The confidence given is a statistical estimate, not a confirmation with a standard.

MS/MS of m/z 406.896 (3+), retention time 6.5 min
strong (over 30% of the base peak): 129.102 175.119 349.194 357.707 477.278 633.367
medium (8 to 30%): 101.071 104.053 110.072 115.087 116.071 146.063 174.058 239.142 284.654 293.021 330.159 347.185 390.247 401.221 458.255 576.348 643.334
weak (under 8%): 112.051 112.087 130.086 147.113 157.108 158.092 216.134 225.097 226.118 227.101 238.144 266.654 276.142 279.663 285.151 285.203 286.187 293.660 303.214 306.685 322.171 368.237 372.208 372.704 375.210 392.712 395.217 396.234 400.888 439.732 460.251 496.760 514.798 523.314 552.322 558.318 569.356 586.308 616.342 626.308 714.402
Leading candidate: (ac)-MRKQGVSSKR - 99%
Modifications: acetylation on the N-terminus; Molecular formula: C49H91N19O15S; Residues the ladder does not order: none
Annotation: 101.071: imm. Q | 104.053: imm. M | 112.087: imm. R-NH3 | 146.063: a1+ | 157.108: y1-H2O+ | 158.092: y1-NH3+ | 174.058: b1+ | 175.119: y1+ | 216.134: internal SK | 239.142: y4++ | 284.654: b4-H2O++ | 285.203: y2-H2O+ | 286.187: y2-NH3+ | 293.660: b4++ | 303.214: y2+ | 322.171: b5++ | 330.159: b2+ | 372.208: y7-H2O++ | 372.704: y7-NH3++ | 390.247: y3+ | 400.888: precursor-H2O+++ | 401.221: precursor-NH3+++ | 458.255: b3+ | 460.251: y4-NH3+ | 477.278: y4+ | 514.798: y9-NH3++ | 523.314: y9++ | 558.318: a4+ | 576.348: y5+ | 586.308: b4+ | 616.342: y6-NH3+ | 626.308: b5-NH3+ | 633.367: y6+ | 643.334: b5+

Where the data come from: The sample analysed here came from Homo sapiens. Recorded for this sample: material: ejaculated spermatozoa. Digest: trypsin. Fragmented using HCD.